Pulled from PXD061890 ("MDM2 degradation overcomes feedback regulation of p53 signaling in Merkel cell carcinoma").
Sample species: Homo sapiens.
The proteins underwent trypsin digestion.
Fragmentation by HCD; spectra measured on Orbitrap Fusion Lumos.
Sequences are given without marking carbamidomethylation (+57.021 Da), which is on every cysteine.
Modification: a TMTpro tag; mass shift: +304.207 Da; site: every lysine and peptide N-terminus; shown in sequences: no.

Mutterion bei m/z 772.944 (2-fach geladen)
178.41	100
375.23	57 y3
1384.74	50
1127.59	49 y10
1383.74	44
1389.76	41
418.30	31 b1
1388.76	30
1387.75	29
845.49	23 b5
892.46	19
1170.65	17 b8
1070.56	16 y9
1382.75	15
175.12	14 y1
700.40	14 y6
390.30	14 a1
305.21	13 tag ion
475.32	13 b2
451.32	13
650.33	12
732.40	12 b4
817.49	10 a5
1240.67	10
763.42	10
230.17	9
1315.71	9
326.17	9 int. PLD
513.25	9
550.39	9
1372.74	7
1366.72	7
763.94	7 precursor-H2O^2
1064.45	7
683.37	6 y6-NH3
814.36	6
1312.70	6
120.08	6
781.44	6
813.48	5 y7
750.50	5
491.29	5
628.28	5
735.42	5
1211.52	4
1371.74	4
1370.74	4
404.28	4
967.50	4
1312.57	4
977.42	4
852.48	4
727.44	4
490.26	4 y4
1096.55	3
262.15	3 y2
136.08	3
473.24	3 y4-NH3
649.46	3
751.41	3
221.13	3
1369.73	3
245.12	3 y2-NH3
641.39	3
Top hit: LGPCLPLDLSR
Conf.: 0.99
PTMs: only the fixed ones
Elemental formula: C62[13C]7H118N16[15N]2O19S
Calculated mass: 1543.8717 Da
Matched intensity: 38%
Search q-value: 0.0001
Protein match: PHD finger protein 20-like protein 1 (PHF20L1, A8MW92)
Organism: Homo sapiens
Precursor neutral mass: 1543.873 Da